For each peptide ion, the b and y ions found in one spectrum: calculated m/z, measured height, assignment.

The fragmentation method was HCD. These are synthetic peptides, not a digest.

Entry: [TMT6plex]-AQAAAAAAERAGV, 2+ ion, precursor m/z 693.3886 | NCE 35
118.086, 70 y1;
175.108, 210 y2;
246.145, 140 y3;
301.207, 410 b1;
402.246, 280 y4;
429.266, 450 b2;
500.303, 370 b3;
570.820, 999 b10^2+;
571.340, 759 b4;
634.849, 739 b12^2+;
642.377, 280 b5;
673.363, 170 y7;
713.414, 370 b6;
744.400, 130 y8;
784.451, 390 b7;
815.437, 190 y9;
855.489, 160 b8;
886.474, 250 y10;
957.511, 280 y11;
984.531, 180 b9;
1085.570, 350 y12;
1211.669, 80 b11

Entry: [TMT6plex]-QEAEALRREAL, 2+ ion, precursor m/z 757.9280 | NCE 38
132.102, 54 y1;
203.139, 54 y2;
358.229, 709 b1;
414.756, 107 y7^2+;
487.271, 967 b2;
488.283, 730 y4;
514.290, 193 b7^2+;
514.796, 440 y9^2+;
558.308, 290 b3;
579.317, 118 y10^2+;
592.341, 945 b8^2+;
644.384, 118 y5;
656.862, 569 b9^2+;
687.351, 999 b4;
692.381, 634 b10^2+;
828.505, 483 y7;
871.472, 269 b6;
957.548, 75 y8;
1027.573, 161 b7;
1028.585, 398 y9;
1157.627, 204 y10

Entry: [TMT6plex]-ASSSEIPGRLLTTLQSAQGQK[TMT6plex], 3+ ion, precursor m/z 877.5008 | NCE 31
301.207, 384 b1;
376.276, 768 y1;
388.239, 154 b2;
475.271, 77 b3;
504.334, 154 y2;
557.806, 307 b9^2+;
561.356, 615 y3;
670.890, 230 b11^2+;
689.414, 384 y4;
691.346, 615 b5;
721.414, 154 b12^2+;
760.451, 307 y5;
771.938, 230 b13^2+;
804.430, 999 b6;
828.480, 384 b14^2+;
847.484, 692 y6;
892.509, 538 b15^2+;
914.036, 922 y15^2+;
936.025, 307 b16^2+;
970.578, 999 y16^2+;
975.542, 384 y7;
1035.099, 154 y17^2+;
1035.573, 538 b18^2+;
1064.084, 154 b19^2+;
1078.615, 230 y18^2+;
1088.626, 154 y8;
1114.605, 154 b9;
1122.131, 307 y19^2+;
1128.113, 307 b20^2+;
1165.647, 845 y20^2+;
1227.689, 77 b10;
1290.721, 154 y10;
1516.890, 154 y12

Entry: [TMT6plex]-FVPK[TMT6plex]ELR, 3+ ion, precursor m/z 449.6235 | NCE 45
175.119, 999 y1;
288.203, 789 y2;
377.239, 939 b1;
387.755, 10 y4^2+;
417.246, 60 y3;
436.282, 100 y5^2+;
465.812, 200 b4^2+;
476.307, 679 b2;
485.816, 50 y6^2+;
530.334, 70 b5^2+;
573.360, 20 b3;
774.503, 40 y4;
871.556, 140 y5;
970.625, 30 y6

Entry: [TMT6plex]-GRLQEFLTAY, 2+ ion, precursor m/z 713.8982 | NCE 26
182.081, 110 y1;
253.118, 90 y2;
354.166, 60 y3;
407.243, 100 b5^2+;
480.777, 110 b6^2+;
537.319, 300 b7^2+;
587.843, 709 b8^2+;
623.361, 999 b9^2+;
813.478, 70 b5;
960.546, 70 b6;
1073.630, 230 b7;
1174.678, 110 b8;
1245.715, 60 b9

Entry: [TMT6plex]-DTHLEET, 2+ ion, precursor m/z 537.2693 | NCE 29
120.066, 60 y1;
249.108, 40 y2;
345.197, 70 b1;
348.698, 290 b4^2+;
378.151, 30 y3;
413.219, 999 b5^2+;
446.245, 40 b2;
477.740, 979 b6^2+;
491.235, 20 y4;
583.304, 390 b3;
628.294, 10 y5;
696.388, 180 b4;
729.341, 10 y6;
825.430, 90 b5

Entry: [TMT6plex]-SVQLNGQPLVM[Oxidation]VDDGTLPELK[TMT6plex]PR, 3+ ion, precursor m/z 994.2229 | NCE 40
175.119, 70 y1;
272.172, 180 y2;
315.218, 10 y3^2+;
317.202, 200 b1;
371.760, 40 y4^2+;
416.271, 300 b2;
484.808, 220 y6^2+;
541.350, 80 y7^2+;
544.329, 809 b3;
620.385, 200 y9^2+;
629.430, 130 y3;
657.413, 400 b4;
677.898, 60 y10^2+;
735.412, 10 y11^2+;
742.514, 160 y4;
771.456, 310 b5;
784.946, 20 y12^2+;
828.478, 300 b6;
871.556, 40 y5;
956.536, 999 b7;
968.609, 669 y6;
1053.589, 30 b8;
1081.693, 130 y7;
1166.673, 110 b9;
1182.741, 70 y8;
1239.762, 400 y9;
1265.741, 40 b10;
1354.789, 160 y10;
1469.816, 140 y11;
1568.885, 90 y12

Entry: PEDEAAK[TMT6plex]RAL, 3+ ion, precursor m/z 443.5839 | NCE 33
227.103, 80 b2;
342.130, 30 b3;
358.753, 10 y4^2+;
394.271, 30 y5^2+;
429.790, 110 y6^2+;
494.311, 260 y7^2+;
551.825, 669 y8^2+;
616.346, 999 y9^2+

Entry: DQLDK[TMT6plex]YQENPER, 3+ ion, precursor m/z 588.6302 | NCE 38
175.119, 489 y1;
244.093, 999 b2;
357.177, 106 b3;
401.214, 319 y3;
515.257, 425 y4;
644.300, 553 y5;
646.843, 765 y8^2+;
704.357, 829 y9^2+;
760.899, 744 y10^2+;
772.358, 383 y6;
829.462, 64 b5;
935.422, 298 y7

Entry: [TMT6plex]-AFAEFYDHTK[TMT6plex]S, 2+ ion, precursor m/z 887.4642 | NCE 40
301.207, 999 b1;
448.276, 749 b2;
463.308, 460 y2;
519.313, 460 b3;
564.355, 420 y3;
648.355, 839 b4;
701.414, 569 y4;
795.424, 390 b5;
816.441, 150 y5;
958.487, 110 b6;
979.505, 60 y6;
1073.514, 609 b7;
1126.573, 100 y7;
1210.573, 90 b8